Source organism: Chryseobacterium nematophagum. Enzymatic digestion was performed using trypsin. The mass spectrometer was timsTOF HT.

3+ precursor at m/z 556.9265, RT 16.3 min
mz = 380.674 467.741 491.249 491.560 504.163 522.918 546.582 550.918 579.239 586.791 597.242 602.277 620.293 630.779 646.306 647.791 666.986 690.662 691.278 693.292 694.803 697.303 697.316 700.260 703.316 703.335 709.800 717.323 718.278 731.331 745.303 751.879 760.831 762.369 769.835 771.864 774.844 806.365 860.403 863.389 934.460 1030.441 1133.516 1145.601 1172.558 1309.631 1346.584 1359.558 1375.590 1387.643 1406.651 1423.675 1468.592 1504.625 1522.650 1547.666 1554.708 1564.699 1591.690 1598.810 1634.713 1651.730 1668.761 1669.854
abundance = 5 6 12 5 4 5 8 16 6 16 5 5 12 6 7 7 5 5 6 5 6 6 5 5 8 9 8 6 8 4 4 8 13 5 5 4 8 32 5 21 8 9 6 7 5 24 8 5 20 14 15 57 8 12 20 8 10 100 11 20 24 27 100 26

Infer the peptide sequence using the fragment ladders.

The precursor sits at m/z 556.9265 with charge 3+, so the neutral mass is 1667.758 Da.

From the C-terminus, the y series, with water plus one proton (19.018) as its origin:
y? 491.249: +472.231 = an unread stretch
y? 620.293: +129.044 = E
y? 806.365: +186.072 = W
y? 934.460: +128.095 = K
y? 1172.558: +238.098 = perhaps H + T (order unknown)
y? 1309.631: +137.073 = H
y? 1423.675: +114.044 = N
y? 1554.708: +131.033 = M
Subtracting the last y ion from MH+: 114.06 = N

The b series is read from the N-terminus and starts from a proton (1.007):
b? 863.389: +862.382 = an unread stretch
b? 1522.650: +659.261 = an unread stretch
Delta mass, final b ion to full peptide (MH+ minus water): 128.10 = K

Given the precursor mass, the b ion at 1522.650 and the y ion at 491.249 break bonds that are 344.13 apart: an unread stretch

The steps fix NMNH<gap 238.098>KWE<gap 344.13>K, where a mass stands for residues that they leave open.

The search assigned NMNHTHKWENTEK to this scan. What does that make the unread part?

TH accounts for the 238.098 gap (calc. 238.107).
NTE accounts for the 344.13 gap (calc. 344.133).
Total: 1667.747 Da calculated, 1667.758 Da from the precursor.

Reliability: 99%
Ion assignments: 467.741 is y7^2+, 491.249 is y4, 550.918 is p-H2O^3+, 586.791 is y9^2+, 602.277 is y5-H2O, 620.293 is y5, 646.306 is y10-H2O^2+, 697.303 is b11^2+, 703.335 is y11-H2O^2+, 718.278 is b6-NH3, 806.365 is y6, 863.389 is b7, 934.460 is y7, 1172.558 is y9, 1309.631 is y10, 1375.590 is b11-H2O, 1406.651 is y11-NH3, 1423.675 is y11, 1504.625 is b12-H2O, 1522.650 is b12, 1554.708 is y12, 1668.761 is p